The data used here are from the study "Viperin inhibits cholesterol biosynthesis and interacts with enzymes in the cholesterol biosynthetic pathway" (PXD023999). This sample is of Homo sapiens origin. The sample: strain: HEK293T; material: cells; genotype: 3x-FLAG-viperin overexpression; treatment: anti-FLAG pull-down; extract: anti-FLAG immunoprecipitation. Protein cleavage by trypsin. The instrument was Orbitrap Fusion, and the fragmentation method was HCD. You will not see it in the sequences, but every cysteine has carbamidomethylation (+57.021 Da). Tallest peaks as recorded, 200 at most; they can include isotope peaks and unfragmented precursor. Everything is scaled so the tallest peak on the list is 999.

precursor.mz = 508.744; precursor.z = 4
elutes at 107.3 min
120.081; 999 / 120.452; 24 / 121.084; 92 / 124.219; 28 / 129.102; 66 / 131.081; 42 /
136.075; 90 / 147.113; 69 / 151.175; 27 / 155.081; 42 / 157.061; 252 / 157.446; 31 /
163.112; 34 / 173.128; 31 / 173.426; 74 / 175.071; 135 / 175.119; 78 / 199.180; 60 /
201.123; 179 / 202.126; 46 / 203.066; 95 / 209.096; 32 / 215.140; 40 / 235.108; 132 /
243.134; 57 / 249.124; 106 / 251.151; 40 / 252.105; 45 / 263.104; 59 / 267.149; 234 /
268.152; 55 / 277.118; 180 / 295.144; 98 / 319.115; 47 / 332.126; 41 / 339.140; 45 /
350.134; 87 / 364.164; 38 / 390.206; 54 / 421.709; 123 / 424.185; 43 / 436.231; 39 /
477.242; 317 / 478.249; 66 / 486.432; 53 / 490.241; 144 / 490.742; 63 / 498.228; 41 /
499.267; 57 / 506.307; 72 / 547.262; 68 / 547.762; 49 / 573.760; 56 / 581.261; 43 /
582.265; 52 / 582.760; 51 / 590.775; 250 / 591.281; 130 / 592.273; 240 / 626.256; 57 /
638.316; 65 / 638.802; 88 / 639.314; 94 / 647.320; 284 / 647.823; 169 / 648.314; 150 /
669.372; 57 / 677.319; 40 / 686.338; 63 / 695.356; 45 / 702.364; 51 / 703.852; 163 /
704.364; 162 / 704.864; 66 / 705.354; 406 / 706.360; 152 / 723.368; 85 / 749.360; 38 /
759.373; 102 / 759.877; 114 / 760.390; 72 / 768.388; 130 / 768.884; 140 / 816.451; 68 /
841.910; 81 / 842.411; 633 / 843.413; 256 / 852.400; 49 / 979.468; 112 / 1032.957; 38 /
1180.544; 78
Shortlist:
  SDFFELLSNHHLDSQSR	99%
Cleavages seen: 14 of 16
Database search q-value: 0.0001
Source protein: Transcription elongation regulator 1 (TCERG1, O14776)
Precursor neutral mass: 2030.947 Da
What each peak is: F immonium at 120.081; F immonium isotope at 121.084; internal LS-CO at 173.128; a(2) at 175.071; y(1) at 175.119; internal LS at 201.123; internal LS isotope at 202.126; b(2) at 203.066; internal EL-CO at 215.140; internal DF-CO at 235.108; internal EL at 243.134; internal FE-CO at 249.124; internal HL at 251.151; internal DF at 263.104; internal FF-CO at 267.149; internal FF-CO isotope at 268.152; internal FE at 277.118; internal FF at 295.144; b(3)-H2O at 332.126; internal SNH at 339.140; b(3) at 350.134; y(3) at 390.206; y(7)^2+ at 421.709; internal FFE at 424.185; y(4) at 477.242; y(4) isotope at 478.249; y(8)^2+ at 490.241; y(8)^2+ isotope at 490.742; y(9)^2+ at 547.262; y(9)^2+ isotope at 547.762; y(10)-NH3^2+ at 582.265; y(10)^2+ at 590.775; y(10)^2+ isotope at 591.281; y(5) at 592.273; b(5) at 626.256; y(11)-H2O^2+ at 638.316; y(11)-NH3^2+ at 638.802; y(11)^2+ at 647.320; y(11)^2+ isotope at 647.823; y(12)-NH3^2+ at 695.356; y(12)^2+ at 703.852; y(6) at 705.354; y(6) isotope at 706.360; y(13)-H2O^2+ at 759.373; y(13)-NH3^2+ at 759.877; y(13)^2+ at 768.388; y(13)^2+ isotope at 768.884; y(14)^2+ at 841.910; y(7) at 842.411; y(7) isotope at 843.413; b(7) at 852.400; y(8) at 979.468; y(10) at 1180.544